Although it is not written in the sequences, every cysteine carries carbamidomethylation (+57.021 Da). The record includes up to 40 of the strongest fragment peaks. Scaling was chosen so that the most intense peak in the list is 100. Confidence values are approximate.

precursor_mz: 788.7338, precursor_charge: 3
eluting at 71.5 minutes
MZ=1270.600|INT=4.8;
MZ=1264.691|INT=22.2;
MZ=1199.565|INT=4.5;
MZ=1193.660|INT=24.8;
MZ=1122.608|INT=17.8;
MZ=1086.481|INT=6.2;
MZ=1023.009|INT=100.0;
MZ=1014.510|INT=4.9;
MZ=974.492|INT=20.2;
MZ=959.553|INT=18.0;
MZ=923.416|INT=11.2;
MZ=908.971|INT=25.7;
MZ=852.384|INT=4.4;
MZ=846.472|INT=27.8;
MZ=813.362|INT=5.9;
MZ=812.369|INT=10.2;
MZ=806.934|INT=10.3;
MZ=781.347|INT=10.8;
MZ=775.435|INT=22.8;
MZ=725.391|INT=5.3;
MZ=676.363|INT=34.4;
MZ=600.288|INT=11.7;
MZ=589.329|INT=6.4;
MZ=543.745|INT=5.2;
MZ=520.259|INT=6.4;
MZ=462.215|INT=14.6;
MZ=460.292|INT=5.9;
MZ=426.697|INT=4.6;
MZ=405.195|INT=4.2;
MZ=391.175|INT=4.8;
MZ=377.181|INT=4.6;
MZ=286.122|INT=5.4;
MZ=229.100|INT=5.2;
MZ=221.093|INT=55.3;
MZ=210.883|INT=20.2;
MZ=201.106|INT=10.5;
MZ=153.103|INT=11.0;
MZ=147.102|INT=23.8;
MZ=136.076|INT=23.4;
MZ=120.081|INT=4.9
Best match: YGVPMGFGGPHAAYLAVSEALTR
Posterior probability: 99%
Next best: none close
Mods: none
Formula: C108H162N28O30S
Calculated monoisotopic mass: 2363.1732 Da
Mass error: +2.7 ppm
Matched intensity: 72%
Bond coverage: 14 of 22
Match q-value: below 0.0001
Protein's organism: Brucella abortus
Neutral mass: 2363.180 Da
Order not fixed by the main ion series: Y1-G2, G6-F7, G8-H11, A20-R23
Annotated peaks: 120.081 -> imm F | 136.076 -> imm Y | 201.106 -> internal PM-28 | 221.093 -> b2 | 229.100 -> internal PM | 286.122 -> internal PMG | 460.292 -> y4 | 589.329 -> y5 | 676.363 -> y6 | 775.435 -> y7 | 806.934 -> y16^2 | 846.472 -> y8 | 908.971 -> y18^2 | 959.553 -> y9 | 974.492 -> y19^2 | 1014.510 -> y20-17^2 | 1023.009 -> y20^2 | 1122.608 -> y10 | 1193.660 -> y11 | 1264.691 -> y12

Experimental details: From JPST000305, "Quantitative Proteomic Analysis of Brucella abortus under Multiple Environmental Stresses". organism=Brucella abortus. Recorded for this sample: strain: 104-M; material: cells. The protease here was trypsin. Instrument for these spectra: Q Exactive.